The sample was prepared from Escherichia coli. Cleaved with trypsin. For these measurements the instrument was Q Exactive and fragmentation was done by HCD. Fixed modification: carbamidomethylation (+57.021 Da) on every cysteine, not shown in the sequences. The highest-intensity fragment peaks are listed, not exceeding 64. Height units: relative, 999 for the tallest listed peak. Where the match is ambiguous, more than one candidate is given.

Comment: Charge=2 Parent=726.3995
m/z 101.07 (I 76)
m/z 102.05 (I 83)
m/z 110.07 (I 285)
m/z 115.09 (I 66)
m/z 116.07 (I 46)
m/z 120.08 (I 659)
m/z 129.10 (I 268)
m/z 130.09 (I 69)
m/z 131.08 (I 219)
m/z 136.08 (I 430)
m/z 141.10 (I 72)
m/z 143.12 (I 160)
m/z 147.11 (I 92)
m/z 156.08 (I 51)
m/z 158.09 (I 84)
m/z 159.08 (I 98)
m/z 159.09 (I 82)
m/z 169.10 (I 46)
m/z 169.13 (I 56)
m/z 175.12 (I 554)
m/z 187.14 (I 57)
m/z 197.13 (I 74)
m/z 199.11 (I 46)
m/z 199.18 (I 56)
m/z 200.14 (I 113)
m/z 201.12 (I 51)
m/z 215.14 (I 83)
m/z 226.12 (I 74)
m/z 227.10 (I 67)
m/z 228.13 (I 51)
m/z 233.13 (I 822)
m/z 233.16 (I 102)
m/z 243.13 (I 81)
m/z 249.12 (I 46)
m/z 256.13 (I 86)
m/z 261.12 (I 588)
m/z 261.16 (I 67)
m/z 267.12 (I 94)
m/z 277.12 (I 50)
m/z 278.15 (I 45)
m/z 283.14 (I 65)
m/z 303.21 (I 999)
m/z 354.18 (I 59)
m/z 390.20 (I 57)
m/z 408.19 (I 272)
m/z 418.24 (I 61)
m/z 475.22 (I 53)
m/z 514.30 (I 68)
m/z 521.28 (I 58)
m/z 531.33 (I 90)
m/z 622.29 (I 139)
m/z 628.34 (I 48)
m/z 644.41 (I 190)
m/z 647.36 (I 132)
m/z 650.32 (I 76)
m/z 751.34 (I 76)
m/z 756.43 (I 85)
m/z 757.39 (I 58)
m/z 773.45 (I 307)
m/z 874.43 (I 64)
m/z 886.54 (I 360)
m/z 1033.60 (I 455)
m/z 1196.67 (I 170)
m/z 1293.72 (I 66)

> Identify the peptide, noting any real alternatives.
SAPYFLEILDKR (99%)

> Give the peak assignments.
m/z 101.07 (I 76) unassigned
m/z 102.05 (I 83) imm E
m/z 110.07 (I 285) unassigned
m/z 115.09 (I 66) unassigned
m/z 116.07 (I 46) unassigned
m/z 120.08 (I 659) imm F
m/z 129.10 (I 268) unassigned
m/z 130.09 (I 69) unassigned
m/z 131.08 (I 219) a2
m/z 136.08 (I 430) imm Y
m/z 141.10 (I 72) AP-CO internal
m/z 143.12 (I 160) unassigned
m/z 147.11 (I 92) unassigned
m/z 156.08 (I 51) unassigned
m/z 158.09 (I 84) y1-NH3
m/z 159.08 (I 98) b2
m/z 159.09 (I 82) unassigned
m/z 169.10 (I 46) AP internal
m/z 169.13 (I 56) unassigned
m/z 175.12 (I 554) y1
m/z 187.14 (I 57) unassigned
m/z 197.13 (I 74) unassigned
m/z 199.11 (I 46) unassigned
m/z 199.18 (I 56) unassigned
m/z 200.14 (I 113) unassigned
m/z 201.12 (I 51) unassigned
m/z 215.14 (I 83) LE-CO internal
m/z 226.12 (I 74) unassigned
m/z 227.10 (I 67) unassigned
m/z 228.13 (I 51) a3
m/z 233.13 (I 822) PY-CO internal
m/z 233.16 (I 102) unassigned
m/z 243.13 (I 81) LE internal
m/z 249.12 (I 46) unassigned
m/z 256.13 (I 86) b3
m/z 261.12 (I 588) PY internal
m/z 261.16 (I 67) FL internal
m/z 267.12 (I 94) unassigned
m/z 277.12 (I 50) unassigned
m/z 278.15 (I 45) unassigned
m/z 283.14 (I 65) unassigned
m/z 303.21 (I 999) y2
m/z 354.18 (I 59) unassigned
m/z 390.20 (I 57) FLE internal
m/z 408.19 (I 272) PYF internal
m/z 418.24 (I 61) y3
m/z 475.22 (I 53) unassigned
m/z 514.30 (I 68) y4-NH3
m/z 521.28 (I 58) PYFL internal
m/z 531.33 (I 90) y4
m/z 622.29 (I 139) unassigned
m/z 628.34 (I 48) unassigned
m/z 644.41 (I 190) y5
m/z 647.36 (I 132) y10^2
m/z 650.32 (I 76) PYFLE internal
m/z 751.34 (I 76) unassigned
m/z 756.43 (I 85) y6-NH3
m/z 757.39 (I 58) unassigned
m/z 773.45 (I 307) y6
m/z 874.43 (I 64) unassigned
m/z 886.54 (I 360) y7
m/z 1033.60 (I 455) y8
m/z 1196.67 (I 170) y9
m/z 1293.72 (I 66) y10

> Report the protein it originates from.
Sugar phosphatase YidA (yidA, P0A8Y5), residues 183 to 194.

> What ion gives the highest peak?
That's y2 at m/z 303.21, in other words the last 2 residues (KR), charge 1+.

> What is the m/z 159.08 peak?
The m/z 159.08 peak is b2, meaning the first 2 residues (SA), charge 1+.

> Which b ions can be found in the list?
b2 and b3.